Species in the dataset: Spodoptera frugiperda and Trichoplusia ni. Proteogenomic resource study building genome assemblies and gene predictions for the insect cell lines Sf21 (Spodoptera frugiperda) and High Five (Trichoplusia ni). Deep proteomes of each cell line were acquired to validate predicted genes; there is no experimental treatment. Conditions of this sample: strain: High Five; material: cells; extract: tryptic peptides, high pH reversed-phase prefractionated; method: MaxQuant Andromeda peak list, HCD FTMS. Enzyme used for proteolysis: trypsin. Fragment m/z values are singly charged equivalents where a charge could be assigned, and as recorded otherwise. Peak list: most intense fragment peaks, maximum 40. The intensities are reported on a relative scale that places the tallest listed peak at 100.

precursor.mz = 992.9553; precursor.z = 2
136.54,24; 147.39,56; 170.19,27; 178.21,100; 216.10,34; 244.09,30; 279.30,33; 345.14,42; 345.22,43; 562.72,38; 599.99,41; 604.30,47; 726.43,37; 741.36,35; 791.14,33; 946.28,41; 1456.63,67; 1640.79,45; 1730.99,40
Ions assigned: {"216.10": "b2", "345.14": "b3", "345.22": "y3", "604.30": "y6", "741.36": "y7", "1456.63": "y13", "1640.79": "y15"}
Call: TNEAIDDEGWLHSGDIGR, probability 90%
Mods: none | Formula: C83H125N25O32 | Monoisotopic mass: 1983.8922 Da | Precursor error: +1.9 ppm | Matched intensity: 39% | Protein: long-chain-fatty-acid--CoA ligase (LOC113496566, A0A7E5VTF5) | Protein positions: 534-551